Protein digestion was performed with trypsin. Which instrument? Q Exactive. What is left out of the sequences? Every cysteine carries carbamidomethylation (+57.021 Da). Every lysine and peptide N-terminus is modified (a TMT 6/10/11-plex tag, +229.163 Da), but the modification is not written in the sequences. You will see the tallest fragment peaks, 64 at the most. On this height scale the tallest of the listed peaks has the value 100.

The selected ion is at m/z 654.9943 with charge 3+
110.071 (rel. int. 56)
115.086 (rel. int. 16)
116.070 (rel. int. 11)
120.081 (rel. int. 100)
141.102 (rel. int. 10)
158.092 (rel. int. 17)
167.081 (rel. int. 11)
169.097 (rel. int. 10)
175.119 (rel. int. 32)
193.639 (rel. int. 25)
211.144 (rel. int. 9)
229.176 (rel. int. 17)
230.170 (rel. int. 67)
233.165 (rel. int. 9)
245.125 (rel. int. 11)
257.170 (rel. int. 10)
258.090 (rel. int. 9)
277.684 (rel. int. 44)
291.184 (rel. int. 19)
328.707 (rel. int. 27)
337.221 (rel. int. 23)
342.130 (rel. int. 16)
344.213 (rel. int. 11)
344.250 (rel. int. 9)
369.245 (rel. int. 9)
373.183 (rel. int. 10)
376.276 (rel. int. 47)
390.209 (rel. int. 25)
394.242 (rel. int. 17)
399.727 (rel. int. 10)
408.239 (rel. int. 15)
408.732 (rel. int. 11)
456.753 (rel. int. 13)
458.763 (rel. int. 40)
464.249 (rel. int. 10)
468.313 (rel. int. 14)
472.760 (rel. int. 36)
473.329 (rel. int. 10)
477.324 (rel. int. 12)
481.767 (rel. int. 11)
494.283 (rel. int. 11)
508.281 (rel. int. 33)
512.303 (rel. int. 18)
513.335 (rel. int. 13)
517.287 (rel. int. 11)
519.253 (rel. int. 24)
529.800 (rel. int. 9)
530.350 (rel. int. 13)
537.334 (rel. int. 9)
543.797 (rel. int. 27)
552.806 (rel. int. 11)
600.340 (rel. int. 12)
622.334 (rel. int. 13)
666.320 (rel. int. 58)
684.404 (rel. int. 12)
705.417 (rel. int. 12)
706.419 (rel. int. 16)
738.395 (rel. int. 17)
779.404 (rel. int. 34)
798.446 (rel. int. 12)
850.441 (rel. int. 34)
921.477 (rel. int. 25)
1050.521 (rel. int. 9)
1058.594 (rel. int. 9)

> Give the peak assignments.
175.119 [y1], 390.209 [y3], 519.253 [y4], 666.320 [y5], 779.404 [y6], 850.441 [y7], 921.477 [y8], 1050.521 [y9], 193.639 [b1^2], 158.092 [y1-NH3], 245.125 [y2-NH3], 373.183 [y3-NH3], 468.313 [b2-NH3], 277.684 [b3-H3PO4^2], 408.239 [b5-H3PO4^2], 472.760 [b6-H3PO4^2], 508.281 [b7-H3PO4^2], 543.797 [b8-H3PO4^2], 600.340 [b9-H3PO4^2], 738.395 [b11-H3PO4^2], 622.334 [precursor-H3PO4^3], 120.081 [Imm-F], 230.170 [tag ion]

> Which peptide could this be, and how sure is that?
RVS(+79.97)FNEAALFEQSR
Est. probability: 99%

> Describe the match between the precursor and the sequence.
Calculated m/z 654.9927 implies an error of +2.4 ppm.